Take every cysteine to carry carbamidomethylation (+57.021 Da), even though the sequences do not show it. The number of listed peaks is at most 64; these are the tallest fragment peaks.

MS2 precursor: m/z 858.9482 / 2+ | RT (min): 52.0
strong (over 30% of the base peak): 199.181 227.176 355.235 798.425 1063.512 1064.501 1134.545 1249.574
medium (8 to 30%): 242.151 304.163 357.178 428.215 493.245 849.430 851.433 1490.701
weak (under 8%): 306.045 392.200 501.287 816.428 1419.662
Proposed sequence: IIAGIDAPDSGTLTMGGK
Confidence: very high, 99%
Modified residues: none | Molecular formula: C73H125N19O26S | Calculated monoisotopic mass: 1715.8764 Da | Intensity explained: 72% | Protein match: Iron compound ABC transporter, ATP-binding protein, hypothetical (BruAb2_0529, Q578I7) | Residues: 68-85
Fragment annotation:
199.181 → a2
227.176 → b2
242.151 → IAG internal
355.235 → b4
357.178 → AGID internal
392.200 → y4
493.245 → y5
851.433 → y9
1063.512 → y11
1134.545 → y12
1249.574 → y13
1419.662 → y15
1490.701 → y16

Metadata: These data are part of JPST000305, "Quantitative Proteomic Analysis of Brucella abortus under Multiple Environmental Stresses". Organism(s): Brucella abortus. Sample conditions: strain: 104-M; material: cells. Digestion of the proteins employed trypsin. Instrument used: Q Exactive.